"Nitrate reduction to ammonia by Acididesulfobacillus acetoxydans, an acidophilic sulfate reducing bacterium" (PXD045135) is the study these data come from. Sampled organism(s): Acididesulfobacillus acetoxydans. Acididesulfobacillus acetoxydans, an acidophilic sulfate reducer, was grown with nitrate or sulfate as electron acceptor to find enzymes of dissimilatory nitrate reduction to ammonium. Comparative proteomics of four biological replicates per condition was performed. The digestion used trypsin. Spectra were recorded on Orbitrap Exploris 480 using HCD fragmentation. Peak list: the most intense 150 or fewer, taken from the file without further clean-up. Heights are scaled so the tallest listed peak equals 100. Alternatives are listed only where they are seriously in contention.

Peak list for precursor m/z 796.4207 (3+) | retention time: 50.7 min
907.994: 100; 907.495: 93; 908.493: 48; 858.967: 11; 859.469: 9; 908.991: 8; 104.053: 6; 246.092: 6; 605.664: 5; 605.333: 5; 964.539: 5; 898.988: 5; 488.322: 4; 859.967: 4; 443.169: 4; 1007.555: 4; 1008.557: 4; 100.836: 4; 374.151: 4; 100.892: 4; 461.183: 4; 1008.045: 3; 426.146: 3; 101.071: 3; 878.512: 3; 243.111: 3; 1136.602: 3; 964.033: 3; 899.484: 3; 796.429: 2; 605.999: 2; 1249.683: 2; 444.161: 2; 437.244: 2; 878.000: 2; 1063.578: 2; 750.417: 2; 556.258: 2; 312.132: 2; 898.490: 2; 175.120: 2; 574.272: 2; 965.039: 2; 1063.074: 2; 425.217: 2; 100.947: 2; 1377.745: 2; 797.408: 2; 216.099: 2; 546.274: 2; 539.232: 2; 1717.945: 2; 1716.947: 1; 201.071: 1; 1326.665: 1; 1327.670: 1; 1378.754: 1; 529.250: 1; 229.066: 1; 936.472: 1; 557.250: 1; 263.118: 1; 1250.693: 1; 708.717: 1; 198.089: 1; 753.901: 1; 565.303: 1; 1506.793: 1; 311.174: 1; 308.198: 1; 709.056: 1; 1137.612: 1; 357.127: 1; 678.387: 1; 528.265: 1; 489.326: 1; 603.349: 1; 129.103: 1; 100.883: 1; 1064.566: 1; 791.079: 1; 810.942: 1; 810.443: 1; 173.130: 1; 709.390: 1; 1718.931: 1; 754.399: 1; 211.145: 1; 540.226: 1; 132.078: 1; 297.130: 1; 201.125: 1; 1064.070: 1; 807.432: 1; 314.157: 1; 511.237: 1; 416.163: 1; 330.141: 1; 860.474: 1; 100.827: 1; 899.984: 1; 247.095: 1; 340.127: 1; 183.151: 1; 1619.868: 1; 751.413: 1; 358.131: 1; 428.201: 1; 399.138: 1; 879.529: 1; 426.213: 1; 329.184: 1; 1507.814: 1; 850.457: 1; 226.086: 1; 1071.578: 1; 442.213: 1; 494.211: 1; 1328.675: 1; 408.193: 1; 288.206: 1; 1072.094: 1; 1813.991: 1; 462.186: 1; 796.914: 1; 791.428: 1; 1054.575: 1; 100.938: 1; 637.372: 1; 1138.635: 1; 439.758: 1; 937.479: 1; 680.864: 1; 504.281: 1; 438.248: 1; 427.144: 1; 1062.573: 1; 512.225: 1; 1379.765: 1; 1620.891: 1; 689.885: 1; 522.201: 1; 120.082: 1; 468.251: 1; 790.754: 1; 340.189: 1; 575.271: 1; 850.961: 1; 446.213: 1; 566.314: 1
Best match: MNQSLPPLEQLEEKFDSLLR
Estimated confidence: almost certain, 99%
Not ruled out: none in contention
PTMs: none | Bonds covered: 17 of 19 | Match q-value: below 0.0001 | Protein's organism: Acididesulfobacillus acetoxydans
Fragment matches:
  175.12 y1
  288.21 y2
  488.32 y4
  603.35 y5
  750.42 y6
  878.51 y7
  439.76 y7++
  1007.56 y8
  504.28 y8++
  1136.60 y9
  1249.68 y10
  1377.75 y11
  1506.79 y12
  753.90 y12++
  1619.87 y13
  810.44 y13++
  1716.95 y14
  858.97 y14++
  1813.99 y15
  907.50 y15++
  964.03 y16++
  1071.58 y18++
  246.09 b2
  374.15 b3
  461.18 b4
  574.27 b5
  680.86 y11-NH3++
  850.46 y14-NH3++
  898.49 y15-H2O++
  898.99 y15-NH3++
  1062.57 y18-H2O++
  1063.07 y18-NH3++
  229.07 b2-NH3
  357.13 b3-NH3
  443.17 b4-H2O
  444.16 b4-NH3
  556.26 b5-H2O
  546.27 a5
  173.13 internal SL-CO
  183.15 internal LP-CO
  198.09 internal QS-H2O
  201.13 internal SL
  211.15 internal LP
  216.10 internal QS
  243.11 internal NQ
  308.20 internal LPP
  311.17 internal QSL-H2O
  312.13 internal NQS-H2O
  329.18 internal QSL
  330.14 internal NQS
  340.19 internal PLE
  437.24 internal PPLE
  468.25 internal PLEQ
  565.30 internal PPLEQ
  678.39 internal PPLEQL
  101.07 immonium Q
  104.05 immonium M
  120.08 immonium F
  247.10 b2 isotope
  438.25 internal PPLE isotope
  462.19 b4 isotope
  489.33 y4 isotope
  575.27 b5 isotope
  751.41 y6 isotope
  754.40 y12++ isotope
  810.94 y13++ isotope
  850.96 y14-NH3++ isotope
  859.47 y14++ isotope
  859.97 y14++ 2nd isotope
  860.47 y14++ 3rd isotope
  899.48 y15-NH3++ isotope
  899.98 y15-NH3++ 2nd isotope
  907.99 y15++ isotope
  908.49 y15++ 2nd isotope
  908.99 y15++ 3rd isotope
  964.54 y16++ isotope
  965.04 y16++ 2nd isotope
  1008.56 y8 isotope
  1063.58 y18-NH3++ isotope
  1137.61 y9 isotope
  1250.69 y10 isotope
  1378.75 y11 isotope
  1379.77 y11 2nd isotope
  1717.95 y14 isotope